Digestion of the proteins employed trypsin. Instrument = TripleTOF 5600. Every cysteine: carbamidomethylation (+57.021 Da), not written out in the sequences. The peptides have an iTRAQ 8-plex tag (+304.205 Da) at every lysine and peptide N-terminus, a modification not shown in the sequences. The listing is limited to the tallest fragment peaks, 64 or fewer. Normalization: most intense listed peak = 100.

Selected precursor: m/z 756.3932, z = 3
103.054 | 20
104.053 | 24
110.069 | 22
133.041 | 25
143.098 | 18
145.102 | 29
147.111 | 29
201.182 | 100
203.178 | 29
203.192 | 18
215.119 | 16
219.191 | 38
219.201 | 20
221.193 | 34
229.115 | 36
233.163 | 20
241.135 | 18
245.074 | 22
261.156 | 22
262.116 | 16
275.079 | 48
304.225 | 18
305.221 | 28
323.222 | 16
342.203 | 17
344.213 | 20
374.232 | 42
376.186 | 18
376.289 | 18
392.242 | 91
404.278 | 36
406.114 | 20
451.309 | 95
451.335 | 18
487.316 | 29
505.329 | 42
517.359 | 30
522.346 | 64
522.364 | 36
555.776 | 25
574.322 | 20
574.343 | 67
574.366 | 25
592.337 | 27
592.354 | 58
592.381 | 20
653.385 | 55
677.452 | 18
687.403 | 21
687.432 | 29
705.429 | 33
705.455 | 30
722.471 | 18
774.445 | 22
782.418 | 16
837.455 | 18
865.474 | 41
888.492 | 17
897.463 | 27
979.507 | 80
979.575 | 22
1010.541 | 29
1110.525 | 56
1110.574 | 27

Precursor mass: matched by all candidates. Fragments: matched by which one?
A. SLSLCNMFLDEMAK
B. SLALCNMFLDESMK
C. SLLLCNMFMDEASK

Candidate A, SLSLCNMFLDEMAK.

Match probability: 99%
Fragment matches: 104.05 is imm. M | 133.04 is imm. C(cam) | 376.19 is int FLD | 392.24 is b1 | 451.31 is y1 | 487.32 is b2-H2O | 505.33 is b2 | 522.36 is y2 | 574.34 is b3-H2O | 592.35 is b3 | 653.39 is y3 | 687.43 is b4-H2O | 705.46 is b4 | 865.47 is b5 | 897.46 is y5 | 979.51 is b6 | 1010.54 is y6 | 1110.57 is b7